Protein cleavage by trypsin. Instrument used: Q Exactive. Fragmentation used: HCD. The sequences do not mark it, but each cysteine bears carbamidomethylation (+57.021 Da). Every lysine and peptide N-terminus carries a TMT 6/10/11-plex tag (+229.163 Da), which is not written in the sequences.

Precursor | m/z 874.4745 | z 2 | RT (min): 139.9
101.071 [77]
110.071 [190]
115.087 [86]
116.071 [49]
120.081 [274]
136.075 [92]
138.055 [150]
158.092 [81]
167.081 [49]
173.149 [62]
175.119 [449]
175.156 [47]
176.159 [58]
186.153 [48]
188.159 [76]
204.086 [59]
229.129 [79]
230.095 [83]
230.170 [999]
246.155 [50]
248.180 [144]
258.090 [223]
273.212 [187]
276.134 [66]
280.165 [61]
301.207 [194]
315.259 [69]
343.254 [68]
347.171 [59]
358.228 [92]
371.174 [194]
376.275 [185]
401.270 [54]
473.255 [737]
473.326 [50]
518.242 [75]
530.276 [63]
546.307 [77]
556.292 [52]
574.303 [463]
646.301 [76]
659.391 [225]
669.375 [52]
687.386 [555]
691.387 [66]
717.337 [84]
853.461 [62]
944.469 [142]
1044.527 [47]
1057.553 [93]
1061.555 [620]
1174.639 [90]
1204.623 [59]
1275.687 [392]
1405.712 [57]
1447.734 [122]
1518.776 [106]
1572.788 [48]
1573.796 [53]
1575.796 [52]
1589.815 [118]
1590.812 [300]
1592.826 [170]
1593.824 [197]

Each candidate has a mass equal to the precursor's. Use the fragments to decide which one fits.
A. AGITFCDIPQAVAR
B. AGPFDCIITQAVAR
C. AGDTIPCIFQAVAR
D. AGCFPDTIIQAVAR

Option C.

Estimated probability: 0.99
Matched peaks: [(175.119, "y1 +R"), (246.155, "y2 +A"), (691.387, "y6"), (1061.555, "y9 +PCI"), (1174.639, "y10 +I"), (1275.687, "y11 +T"), (1447.734, "y13 +GD"), (301.207, "b1 +A"), (358.228, "b2 +G"), (473.255, "b3 +D"), (574.303, "b4 +T"), (687.386, "b5 +I"), (944.469, "b7 +PC"), (1057.553, "b8 +I"), (1204.623, "b9 +F"), (158.092, "y1-17"), (229.129, "y2-17"), (1044.527, "y9-17"), (556.292, "b4-18"), (669.375, "b5-18"), (273.212, "a1"), (546.307, "a4"), (659.391, "a5"), (230.095, "internal PC-28"), (258.090, "internal PC"), (276.134, "internal FQ"), (347.171, "internal FQA"), (371.174, "internal IPC"), (518.242, "internal PCIF"), (646.301, "internal PCIFQ"), (717.337, "internal PCIFQA"), (101.071, "immonium Q"), (120.081, "immonium F"), (230.170, "tag ion")]